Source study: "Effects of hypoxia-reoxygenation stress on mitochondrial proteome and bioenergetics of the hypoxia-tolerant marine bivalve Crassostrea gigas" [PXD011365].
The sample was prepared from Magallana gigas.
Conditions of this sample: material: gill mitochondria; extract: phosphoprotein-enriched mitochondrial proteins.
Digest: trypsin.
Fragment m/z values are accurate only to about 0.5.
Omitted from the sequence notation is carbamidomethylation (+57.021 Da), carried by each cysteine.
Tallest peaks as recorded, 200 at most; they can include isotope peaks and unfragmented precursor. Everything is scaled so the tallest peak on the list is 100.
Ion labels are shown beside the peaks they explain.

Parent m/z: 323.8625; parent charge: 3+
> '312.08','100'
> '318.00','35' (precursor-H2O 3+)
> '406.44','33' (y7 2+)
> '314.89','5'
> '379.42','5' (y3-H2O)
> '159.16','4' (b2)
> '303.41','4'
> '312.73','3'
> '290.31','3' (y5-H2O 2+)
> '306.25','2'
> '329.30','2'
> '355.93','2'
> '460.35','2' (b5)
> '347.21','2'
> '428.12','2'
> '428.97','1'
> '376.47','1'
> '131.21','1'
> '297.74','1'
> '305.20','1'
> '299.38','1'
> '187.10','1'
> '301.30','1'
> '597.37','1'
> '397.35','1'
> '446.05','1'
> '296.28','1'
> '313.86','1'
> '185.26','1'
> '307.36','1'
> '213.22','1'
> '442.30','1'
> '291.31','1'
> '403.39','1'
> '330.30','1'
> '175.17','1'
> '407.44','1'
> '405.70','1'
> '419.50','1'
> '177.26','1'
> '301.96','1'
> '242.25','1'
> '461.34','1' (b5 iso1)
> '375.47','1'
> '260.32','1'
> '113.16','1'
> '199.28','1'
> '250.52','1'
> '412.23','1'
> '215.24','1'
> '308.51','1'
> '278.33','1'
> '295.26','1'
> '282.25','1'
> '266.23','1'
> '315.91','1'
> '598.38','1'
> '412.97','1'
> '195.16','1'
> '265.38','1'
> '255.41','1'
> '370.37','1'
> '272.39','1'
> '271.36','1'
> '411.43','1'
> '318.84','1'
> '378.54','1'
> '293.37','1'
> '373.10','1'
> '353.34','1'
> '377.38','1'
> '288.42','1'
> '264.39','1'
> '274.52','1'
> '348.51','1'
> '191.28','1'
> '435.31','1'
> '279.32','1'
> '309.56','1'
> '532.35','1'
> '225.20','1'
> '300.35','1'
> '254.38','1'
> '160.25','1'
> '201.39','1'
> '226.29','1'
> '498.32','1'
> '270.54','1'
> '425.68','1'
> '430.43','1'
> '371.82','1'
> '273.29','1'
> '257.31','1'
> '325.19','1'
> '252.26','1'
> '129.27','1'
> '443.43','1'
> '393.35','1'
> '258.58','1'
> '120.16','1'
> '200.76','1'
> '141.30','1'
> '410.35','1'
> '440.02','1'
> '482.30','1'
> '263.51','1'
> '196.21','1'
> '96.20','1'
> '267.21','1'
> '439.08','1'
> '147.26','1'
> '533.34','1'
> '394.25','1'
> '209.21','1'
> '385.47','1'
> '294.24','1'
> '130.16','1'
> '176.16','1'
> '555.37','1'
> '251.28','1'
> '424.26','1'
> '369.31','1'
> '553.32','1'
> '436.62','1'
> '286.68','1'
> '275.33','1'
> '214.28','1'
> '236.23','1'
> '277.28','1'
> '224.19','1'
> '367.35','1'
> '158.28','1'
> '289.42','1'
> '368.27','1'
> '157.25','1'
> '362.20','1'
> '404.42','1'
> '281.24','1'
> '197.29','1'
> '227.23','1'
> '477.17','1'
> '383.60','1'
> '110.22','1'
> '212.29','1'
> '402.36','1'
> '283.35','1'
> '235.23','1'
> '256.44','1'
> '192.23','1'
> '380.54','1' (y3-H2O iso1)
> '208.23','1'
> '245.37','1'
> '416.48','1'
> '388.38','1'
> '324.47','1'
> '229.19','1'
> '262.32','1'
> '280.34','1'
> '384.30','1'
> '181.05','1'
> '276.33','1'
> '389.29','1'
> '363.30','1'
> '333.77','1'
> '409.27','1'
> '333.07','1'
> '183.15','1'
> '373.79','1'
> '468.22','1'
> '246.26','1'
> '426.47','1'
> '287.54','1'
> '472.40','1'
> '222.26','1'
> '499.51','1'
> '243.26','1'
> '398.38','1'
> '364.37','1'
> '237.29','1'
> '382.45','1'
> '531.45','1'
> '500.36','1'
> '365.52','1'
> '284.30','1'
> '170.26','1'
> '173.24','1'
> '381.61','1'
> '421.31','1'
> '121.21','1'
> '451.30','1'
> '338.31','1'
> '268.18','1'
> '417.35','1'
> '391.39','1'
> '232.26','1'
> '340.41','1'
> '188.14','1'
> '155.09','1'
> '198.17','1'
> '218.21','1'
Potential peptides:
1) GTTISLHLK, probability 98%
Mods: none | Error: +0.2 ppm | Cleavages seen: 2 of 8 | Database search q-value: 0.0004 | Measured neutral mass: 968.566 Da | Order not fixed by the main ion series: G1-T2, T3-S5, L6-K9